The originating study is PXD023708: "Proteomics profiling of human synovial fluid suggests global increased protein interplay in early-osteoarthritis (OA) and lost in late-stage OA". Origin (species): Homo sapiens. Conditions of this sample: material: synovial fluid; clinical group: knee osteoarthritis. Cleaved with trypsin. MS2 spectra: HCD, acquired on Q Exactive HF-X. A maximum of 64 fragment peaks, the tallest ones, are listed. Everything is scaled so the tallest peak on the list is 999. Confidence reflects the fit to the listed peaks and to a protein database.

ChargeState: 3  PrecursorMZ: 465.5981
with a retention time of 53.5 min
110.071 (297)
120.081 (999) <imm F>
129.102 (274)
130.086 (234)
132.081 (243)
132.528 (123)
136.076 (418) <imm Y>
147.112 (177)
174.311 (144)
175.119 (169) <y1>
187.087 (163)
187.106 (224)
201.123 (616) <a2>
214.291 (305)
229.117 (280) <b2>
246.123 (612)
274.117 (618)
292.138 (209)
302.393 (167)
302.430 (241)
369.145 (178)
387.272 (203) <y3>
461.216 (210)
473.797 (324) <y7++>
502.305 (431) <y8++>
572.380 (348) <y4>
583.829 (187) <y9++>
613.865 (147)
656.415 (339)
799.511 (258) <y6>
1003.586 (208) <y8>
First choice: VEYGFQVK[+57.0215]VLR
Reliability: probable
Mods: carbamidomethylation on K8 | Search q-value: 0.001 | Neutral mass: 1393.772 Da | Residues the ladder does not order: V1-E2, Q6-V7, V9-L10